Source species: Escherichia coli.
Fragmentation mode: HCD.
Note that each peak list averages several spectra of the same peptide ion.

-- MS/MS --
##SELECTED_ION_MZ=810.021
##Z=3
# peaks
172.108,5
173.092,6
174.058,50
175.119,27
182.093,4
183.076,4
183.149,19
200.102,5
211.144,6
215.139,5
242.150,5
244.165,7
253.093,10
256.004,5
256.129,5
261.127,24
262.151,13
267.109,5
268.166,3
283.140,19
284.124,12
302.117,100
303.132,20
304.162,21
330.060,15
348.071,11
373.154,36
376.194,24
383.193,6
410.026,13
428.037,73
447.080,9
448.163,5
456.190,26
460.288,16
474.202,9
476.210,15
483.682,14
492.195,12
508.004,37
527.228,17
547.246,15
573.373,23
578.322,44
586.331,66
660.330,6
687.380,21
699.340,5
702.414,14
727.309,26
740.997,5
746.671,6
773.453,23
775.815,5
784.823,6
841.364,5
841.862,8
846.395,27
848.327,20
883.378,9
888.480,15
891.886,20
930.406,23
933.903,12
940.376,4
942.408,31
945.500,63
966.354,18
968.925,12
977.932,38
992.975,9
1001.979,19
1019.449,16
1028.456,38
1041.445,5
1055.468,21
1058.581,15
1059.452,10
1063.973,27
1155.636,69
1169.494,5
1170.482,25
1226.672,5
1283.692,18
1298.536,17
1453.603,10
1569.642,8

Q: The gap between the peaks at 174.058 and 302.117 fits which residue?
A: Delta = 128.059; match: glutamine (Q) (residue mass 128.059).

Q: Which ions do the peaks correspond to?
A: 175.119 (y1), 262.151 (y2), 376.194 (y3), 586.331 (y5), 687.380 (y6), 930.406 (y7), 1059.452 (y8), 1453.603 (y11), 727.309 (y11^2+), 784.823 (y12^2+), 841.364 (y13^2+), 891.886 (y14^2+), 942.408 (y15^2+), 977.932 (y16^2+), 1028.456 (y17^2+), 1063.973 (y18^2+), 174.058 (b1), 302.117 (b2), 373.154 (b3), 474.202 (b4), 1041.445 (y8-18), 1169.494 (y9-18), 1170.482 (y9-17), 1298.536 (y10-18), 775.815 (y12-18^2+), 883.378 (y14-17^2+), 933.903 (y15-17^2+), 968.925 (y16-18^2+), 1019.449 (y17-18^2+), 1055.468 (y18-17^2+), 456.190 (b4-18), 527.228 (b5-18), 172.108 (QA-28 internal), 173.092 (AT internal), 183.149 (PI-28 internal), 200.102 (QA internal), 211.144 (PI internal), 215.139 (TL internal), 253.093 (DH internal), 267.109 (HE internal), 841.862 (y13^2+ isotope)

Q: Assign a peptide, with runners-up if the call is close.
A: (+42.01)-MQATATTLDHEQEY(+79.97)TPINSR (high)

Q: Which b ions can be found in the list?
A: b1, b2, b3 and b4.

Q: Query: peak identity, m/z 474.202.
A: The signal at m/z 474.202 corresponds to b4, namely the first 4 residues (MQAT), charge 1+.